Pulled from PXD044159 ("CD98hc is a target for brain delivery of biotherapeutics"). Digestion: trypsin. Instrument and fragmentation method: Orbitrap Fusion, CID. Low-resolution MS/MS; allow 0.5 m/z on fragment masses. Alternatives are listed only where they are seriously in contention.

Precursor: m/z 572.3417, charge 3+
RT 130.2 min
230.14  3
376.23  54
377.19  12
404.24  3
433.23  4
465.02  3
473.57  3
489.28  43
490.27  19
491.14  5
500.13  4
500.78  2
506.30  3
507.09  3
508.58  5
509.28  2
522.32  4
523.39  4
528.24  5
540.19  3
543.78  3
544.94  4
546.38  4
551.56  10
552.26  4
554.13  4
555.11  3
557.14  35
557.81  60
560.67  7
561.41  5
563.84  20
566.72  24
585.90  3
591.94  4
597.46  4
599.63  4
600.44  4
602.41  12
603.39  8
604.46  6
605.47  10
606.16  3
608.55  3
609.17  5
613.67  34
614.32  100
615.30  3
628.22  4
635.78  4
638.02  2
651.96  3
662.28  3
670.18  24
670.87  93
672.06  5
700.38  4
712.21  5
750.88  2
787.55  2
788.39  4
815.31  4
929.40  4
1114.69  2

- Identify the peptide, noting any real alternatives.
  (tmt)-QENDVINAILK(tmt)
Probability correct: 0.98
Alternatives: none close

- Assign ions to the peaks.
  614.32 is b9 2+, 670.87 is b10 2+, 376.23 is y1, 489.28 is y2, 557.14 is b8 2+, 566.72 is precursor-H2O 3+, 490.27 is y2 iso1, 377.19 is y1 iso1, 602.41 is y3, 815.31 is b5, 787.55 is y5, 1114.69 is y8

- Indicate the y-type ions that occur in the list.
  y1, y2, y3, y5 and y8.

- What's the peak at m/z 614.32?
  The peak at m/z 614.32 belongs to b9 2+, i.e. the first 9 residues (QENDVINAI), charge 2+.